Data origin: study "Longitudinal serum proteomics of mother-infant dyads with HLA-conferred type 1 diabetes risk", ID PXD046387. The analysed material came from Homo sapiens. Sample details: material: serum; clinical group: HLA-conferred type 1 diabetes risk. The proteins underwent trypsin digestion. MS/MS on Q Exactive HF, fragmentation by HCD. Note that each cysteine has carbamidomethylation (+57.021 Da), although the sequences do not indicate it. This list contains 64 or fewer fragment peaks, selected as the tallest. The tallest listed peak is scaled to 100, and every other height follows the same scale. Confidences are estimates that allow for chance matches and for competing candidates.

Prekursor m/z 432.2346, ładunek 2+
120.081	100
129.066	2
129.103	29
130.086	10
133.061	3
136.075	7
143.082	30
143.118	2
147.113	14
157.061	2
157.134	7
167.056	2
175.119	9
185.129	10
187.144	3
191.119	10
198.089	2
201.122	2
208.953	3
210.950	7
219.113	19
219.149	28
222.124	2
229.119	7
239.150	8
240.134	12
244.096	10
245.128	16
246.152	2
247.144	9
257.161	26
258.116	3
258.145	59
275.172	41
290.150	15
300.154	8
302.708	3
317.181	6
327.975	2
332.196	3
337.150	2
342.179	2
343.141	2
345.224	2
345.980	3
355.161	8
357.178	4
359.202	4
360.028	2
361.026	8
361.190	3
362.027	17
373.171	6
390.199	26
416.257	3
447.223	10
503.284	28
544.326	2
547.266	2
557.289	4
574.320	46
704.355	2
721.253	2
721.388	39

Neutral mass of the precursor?
Subtract 1.00728 from the m/z and multiply the result by 2: 862.455 Da.

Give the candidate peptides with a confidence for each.
(carb)-VFALDQK [85%]

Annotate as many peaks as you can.
imm F = 120.081 | y1-18 = 129.103 | y1-17 = 130.086 | b1 = 143.082 | y1 = 147.113 | int. AL-28 = 157.134 | int. AL = 185.129 | int. FA-28 = 191.119 | int. LD-28 = 201.122 | int. FA = 219.113 | int. LD = 229.119 | y2-18 = 257.161 | y2-17 = 258.145 | y2 = 275.172 | b2 = 290.150 | int. ALD = 300.154 | int. FAL = 332.196 | int. LDQ = 357.178 | b3 = 361.190 | y3-17 = 373.171 | y3 = 390.199 | int. FALD = 447.223 | y4 = 503.284 | y5-17 = 557.289 | y5 = 574.320 | y6 = 721.388

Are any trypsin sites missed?
No missed sites.